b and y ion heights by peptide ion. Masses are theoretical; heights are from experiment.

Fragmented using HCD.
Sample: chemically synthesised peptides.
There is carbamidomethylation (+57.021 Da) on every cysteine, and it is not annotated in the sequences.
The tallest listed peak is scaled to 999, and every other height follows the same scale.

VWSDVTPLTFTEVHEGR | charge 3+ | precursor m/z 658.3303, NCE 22
(175.12, 3) = y1
(232.14, 16) = y2
(249.62, 3) = y4^2
(286.15, 468) = b2
(299.16, 2) = y5^2
(361.18, 13) = y3
(363.68, 2) = y6^2
(373.19, 41) = b3
(414.20, 6) = y7^2
(487.74, 7) = y8^2
(488.21, 37) = b4
(498.24, 31) = y4
(538.26, 14) = y9^2
(587.28, 36) = b5
(594.80, 7) = y10^2
(597.31, 15) = y5
(643.33, 307) = y11^2
(688.33, 18) = b6
(693.85, 245) = y12^2
(726.35, 14) = y6
(743.39, 78) = y13^2
(785.38, 2) = b7
(800.90, 103) = y14^2
(827.40, 25) = y7
(844.42, 999) = y15^2
(937.46, 49) = y16^2
(974.47, 22) = y8
(999.51, 3) = b9
(1075.52, 18) = y9
(1188.60, 3) = y10
(1285.65, 49) = y11
(1386.70, 4) = y12

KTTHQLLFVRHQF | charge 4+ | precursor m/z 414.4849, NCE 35
(166.09, 999) = y1
(234.63, 242) = b4^2
(298.66, 126) = b5^2
(417.22, 126) = y6^2
(431.20, 85) = y3
(442.25, 148) = y10^3
(454.60, 78) = b11^3
(468.26, 148) = b4
(473.77, 126) = y7^2
(475.93, 97) = y11^3
(485.28, 101) = b8^2
(530.31, 90) = y8^2
(587.30, 224) = y4
(594.34, 76) = y9^2
(662.87, 108) = y10^2
(686.37, 418) = y5
(833.44, 399) = y6
(946.53, 236) = y7

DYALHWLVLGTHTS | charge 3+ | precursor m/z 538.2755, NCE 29
(106.05, 200) = y1
(207.10, 33) = y2
(279.10, 311) = b2
(308.16, 237) = y6^2
(344.16, 162) = y3
(350.13, 113) = b3
(357.69, 50) = y7^2
(393.68, 41) = b6^2
(445.20, 93) = y4
(450.22, 113) = b7^2
(499.76, 51) = b8^2
(502.23, 963) = y5
(575.80, 358) = y10^2
(600.28, 134) = b5
(615.31, 999) = y6
(632.35, 194) = y11^2
(667.86, 877) = y12^2
(714.38, 381) = y7
(786.36, 259) = b6
(827.46, 144) = y8
(899.44, 562) = b7
(998.51, 453) = b8
(1013.54, 172) = y9

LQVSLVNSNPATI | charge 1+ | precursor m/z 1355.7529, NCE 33
(233.15, 232) = y2
(242.15, 999) = b2
(341.22, 484) = b3
(401.24, 767) = y4
(428.25, 395) = b4
(515.28, 83) = y5
(541.33, 428) = b5
(640.40, 202) = b6
(841.48, 86) = b8

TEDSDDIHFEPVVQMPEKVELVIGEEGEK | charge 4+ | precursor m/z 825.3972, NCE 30
(147.11, 599) = y1
(231.10, 999) = b2
(333.18, 345) = y3
(346.12, 169) = b3
(462.22, 186) = y4
(591.26, 96) = y5
(648.28, 855) = y6
(665.37, 142) = y12^2
(761.37, 639) = y7
(778.41, 519) = y14^2
(841.76, 116) = y22^3
(843.93, 119) = y15^2
(860.44, 381) = y8
(879.46, 131) = y23^3
(884.44, 90) = b23^3
(957.50, 335) = y17^2
(973.52, 337) = y9
(1055.56, 418) = y19^2
(1102.56, 363) = y10
(1193.61, 257) = y21^2
(1201.63, 248) = y11
(1262.14, 138) = y22^2

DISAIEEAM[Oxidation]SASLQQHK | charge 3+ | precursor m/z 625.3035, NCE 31
(147.11, 459) = y1
(229.12, 795) = b2
(284.17, 312) = y2
(387.19, 221) = b4
(412.23, 92) = y3
(523.26, 279) = y9^2
(540.29, 316) = y4
(558.78, 249) = y10^2
(623.30, 239) = y11^2
(653.37, 262) = y5
(687.82, 703) = y12^2
(740.40, 719) = y6
(744.36, 693) = y13^2
(779.88, 277) = y14^2
(811.44, 338) = y7
(823.40, 999) = y15^2
(898.47, 881) = y8
(1045.51, 350) = y9
(1116.55, 291) = y10
(1245.59, 249) = y11
(1374.63, 104) = y12

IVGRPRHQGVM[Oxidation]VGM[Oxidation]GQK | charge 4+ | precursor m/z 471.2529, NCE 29
(147.11, 56) = y1
(213.16, 36) = b2
(240.12, 6) = y4^2
(268.63, 30) = y5^2
(275.17, 16) = y2
(315.52, 15) = b8^3
(318.16, 39) = y6^2
(332.19, 130) = y3
(334.53, 129) = b9^3
(340.22, 10) = b6^2
(367.55, 249) = b10^3
(391.68, 57) = y7^2
(408.75, 40) = b7^2
(416.56, 901) = b11^3
(426.28, 4) = b4
(441.21, 8) = y8^2
(449.59, 33) = b12^3
(468.59, 64) = b13^3
(472.78, 32) = b8^2
(479.23, 196) = y4
(501.29, 367) = b9^2
(517.61, 16) = b14^3
(536.25, 542) = y5
(550.83, 999) = b10^2
(557.28, 159) = y15^3
(590.31, 245) = y16^3
(624.34, 668) = b11^2
(635.32, 301) = y6
(673.88, 43) = b12^2
(679.44, 7) = b6
(702.39, 80) = b13^2
(775.91, 9) = b14^2
(782.35, 60) = y7
(804.42, 12) = b15^2

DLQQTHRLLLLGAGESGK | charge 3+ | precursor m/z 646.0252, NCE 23
(147.11, 18) = y1
(204.13, 23) = y2
(229.12, 90) = b2
(291.17, 124) = y3
(357.18, 32) = b3
(359.69, 26) = y8^2
(440.23, 127) = b7^2
(477.23, 102) = y5
(496.77, 323) = b8^2
(548.27, 132) = y6
(553.31, 775) = b9^2
(586.28, 25) = b5
(605.29, 751) = y7
(607.37, 103) = y12^2
(609.85, 999) = b10^2
(666.39, 999) = b11^2
(675.90, 133) = y13^2
(694.90, 162) = b12^2
(718.37, 535) = y8
(723.34, 23) = b6
(726.42, 181) = y14^2
(730.42, 136) = b13^2
(758.93, 30) = b14^2
(790.45, 307) = y15^2
(823.45, 165) = b15^2
(831.46, 352) = y9
(854.48, 265) = y16^2
(866.97, 26) = b16^2
(895.48, 67) = b17^2
(944.54, 68) = y10
(1057.63, 22) = y11
(1105.61, 20) = b9

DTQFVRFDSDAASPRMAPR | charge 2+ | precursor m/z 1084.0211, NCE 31
(175.12, 446) = y1
(272.17, 325) = y2
(343.21, 296) = y3
(345.14, 424) = b3
(474.25, 246) = y4
(478.76, 285) = y9^2
(492.21, 486) = b4
(579.79, 248) = y11^2
(747.38, 285) = b6
(894.45, 247) = b7
(956.51, 812) = y9
(1009.47, 999) = b8

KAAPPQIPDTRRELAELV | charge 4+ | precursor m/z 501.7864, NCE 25
(118.09, 499) = y1
(231.17, 35) = y2
(233.14, 18) = b5^2
(271.18, 31) = b3
(297.17, 172) = b6^2
(353.72, 41) = b7^2
(368.23, 92) = b4
(433.57, 46) = y11^3
(465.28, 35) = b5
(493.29, 197) = y8^2
(543.82, 80) = y9^2
(591.99, 285) = b16^3
(593.34, 322) = b6
(601.33, 16) = y10^2
(629.69, 530) = b17^3
(649.86, 999) = y11^2
(706.40, 231) = y12^2
(770.43, 49) = y13^2

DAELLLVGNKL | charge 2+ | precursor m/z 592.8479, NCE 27
(132.10, 86) = y1
(187.07, 435) = b2
(260.20, 144) = y2
(316.11, 999) = b3
(374.24, 81) = y3
(378.75, 15) = y7^2
(429.20, 763) = b4
(431.26, 778) = y4
(435.29, 13) = y8^2
(499.82, 24) = y9^2
(527.30, 20) = b10^2
(530.33, 709) = y5
(542.28, 616) = b5
(643.41, 882) = y6
(655.37, 430) = b6
(754.43, 195) = b7
(756.50, 753) = y7
(811.46, 37) = b8
(869.58, 396) = y8
(925.50, 18) = b9
(998.62, 189) = y9
(1053.59, 18) = b10

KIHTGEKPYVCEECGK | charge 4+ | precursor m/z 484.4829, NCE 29
(127.09, 10) = b3^3
(147.11, 92) = y1
(190.13, 46) = b3^2
(204.13, 216) = y2
(240.65, 33) = b4^2
(242.19, 13) = b2
(247.11, 11) = y4^2
(269.16, 16) = b5^2
(311.63, 18) = y5^2
(333.68, 22) = b6^2
(352.19, 47) = b9^3
(364.16, 438) = y3
(379.25, 190) = b3
(385.22, 82) = b10^3
(391.64, 320) = y6^2
(397.73, 28) = b7^2
(438.56, 48) = b11^3
(441.18, 42) = y7^2
(446.26, 15) = b8^2
(481.57, 22) = b12^3
(493.21, 559) = y4
(519.56, 28) = y13^3
(527.79, 178) = b9^2
(565.25, 65) = y14^3
(571.24, 74) = y9^2
(577.32, 233) = b10^2
(596.94, 158) = b15^3
(602.94, 104) = y15^3
(622.25, 871) = y5
(657.34, 77) = b11^2
(666.36, 58) = b6
(699.81, 31) = y11^2
(721.86, 58) = b12^2
(728.32, 157) = y12^2
(778.84, 108) = y13^2
(782.28, 999) = y6
(786.38, 37) = b13^2
(794.45, 23) = b7
(881.35, 89) = y7
(1044.41, 21) = y8
(1141.47, 81) = y9